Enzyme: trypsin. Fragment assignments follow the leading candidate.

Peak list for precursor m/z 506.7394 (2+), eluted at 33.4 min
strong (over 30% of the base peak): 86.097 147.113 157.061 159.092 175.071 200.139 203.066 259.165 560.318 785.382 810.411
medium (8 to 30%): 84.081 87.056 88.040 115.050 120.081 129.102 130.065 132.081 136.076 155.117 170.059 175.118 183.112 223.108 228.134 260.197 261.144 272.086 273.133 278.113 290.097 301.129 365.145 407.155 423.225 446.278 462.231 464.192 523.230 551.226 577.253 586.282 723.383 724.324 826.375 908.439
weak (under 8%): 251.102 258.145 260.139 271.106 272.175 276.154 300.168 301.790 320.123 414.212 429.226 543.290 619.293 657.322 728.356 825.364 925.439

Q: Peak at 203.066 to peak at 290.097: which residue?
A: The interval measures 87.031 and matches serine (S), residue mass 87.032.

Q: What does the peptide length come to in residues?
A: 8 residues.

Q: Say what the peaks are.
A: [(147.113, "y1 +K"), (260.197, "y2 +I"), (446.278, "y3 +W"), (560.318, "y4 +N"), (723.383, "y5 +Y"), (810.411, "y6 +S"), (925.439, "y7 +D"), (203.066, "b2 +SD"), (290.097, "b3 +S"), (129.102, "y1-H2O"), (543.290, "y4-NH3"), (272.086, "b3-H2O"), (175.071, "a2"), (223.108, "int. SY-CO"), (251.102, "int. SY"), (272.175, "int. WI-CO"), (273.133, "int. NW-CO"), (278.113, "int. YN"), (300.168, "int. WI"), (301.129, "int. NW"), (365.145, "int. SYN"), (414.212, "int. NWI"), (464.192, "int. YNW"), (551.226, "int. SYNW"), (84.081, "imm. K-NH3"), (86.097, "imm. L/I"), (87.056, "imm. N"), (88.040, "imm. D"), (136.076, "imm. Y"), (159.092, "imm. W")]

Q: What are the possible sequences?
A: SDSYNWIK
Chance of being right: 0.99

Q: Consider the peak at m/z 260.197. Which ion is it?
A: m/z 260.197 is assigned as y2, that is, the last 2 residues (IK), charge 1+.